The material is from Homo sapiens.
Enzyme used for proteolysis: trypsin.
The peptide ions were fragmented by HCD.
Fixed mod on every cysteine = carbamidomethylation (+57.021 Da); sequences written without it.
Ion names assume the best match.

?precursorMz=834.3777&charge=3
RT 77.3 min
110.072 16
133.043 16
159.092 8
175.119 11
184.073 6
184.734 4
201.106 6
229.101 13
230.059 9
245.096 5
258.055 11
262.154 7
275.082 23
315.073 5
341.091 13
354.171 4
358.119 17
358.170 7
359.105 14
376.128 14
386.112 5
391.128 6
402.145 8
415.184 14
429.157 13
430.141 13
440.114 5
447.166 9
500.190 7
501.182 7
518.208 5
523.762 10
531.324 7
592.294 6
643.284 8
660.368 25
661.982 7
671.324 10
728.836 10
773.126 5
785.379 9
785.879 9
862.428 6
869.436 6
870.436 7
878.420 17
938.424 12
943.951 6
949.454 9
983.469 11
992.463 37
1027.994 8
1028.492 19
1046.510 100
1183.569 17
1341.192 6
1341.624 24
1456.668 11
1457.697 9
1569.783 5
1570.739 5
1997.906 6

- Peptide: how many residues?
  23 residues.

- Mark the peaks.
  175.12 y(1) +R; 262.15 y(2) +S; 531.32 y(5) +GIV; 660.37 y(6) +E; 862.43 y(8) +SD; 949.45 y(9) +S; 1046.51 y(10) +P; 523.76 y(10)++; 1183.57 y(11) +H; 592.29 y(11)++; 1341.62 y(13) +GT; 671.32 y(13)++; 1456.67 y(14) +N[Deamidated]; 728.84 y(14)++; 785.38 y(15)++ +L; 878.42 y(16)++ +W; 943.95 y(17)++ +M; 992.46 y(18)++ +P; 1027.99 y(19)++ +A; 275.08 b(2) +CN; 376.13 b(3) +T; 447.17 b(4) +A; 518.21 b(5) +A; 1028.49 y(10)-H2O; 983.47 y(18)-H2O++; 258.06 b(2)-NH3; 358.12 b(3)-H2O; 359.11 b(3)-NH3; 429.16 b(4)-H2O; 430.14 b(4)-NH3; 500.19 b(5)-H2O; 501.18 b(5)-NH3; 133.04 a(1); 201.11 PM-CO internal; 229.10 PM internal; 358.17 NTAA internal; 415.18 DEGI internal; 110.07 immonium H; 159.09 immonium W; 785.88 y(15)++ M+1

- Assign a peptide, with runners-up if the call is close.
  CNTAAPMWLN[Deamidated]GTHPSSDEGIVSR
Assignment confidence: 0.99

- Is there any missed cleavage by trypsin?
  Missed cleavages: none.

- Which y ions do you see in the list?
  y1, y2, y5, y6, y8, y9, y10, y11, y13, y14, y15, y16, y17, y18 and y19.

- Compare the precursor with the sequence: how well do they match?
  The deviation from the calculated m/z of 834.3776 is +0.1 ppm.

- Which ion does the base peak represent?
  The signal at m/z 1046.510 corresponds to y(10), namely the last 10 residues (PSSDEGIVSR), charge 1+.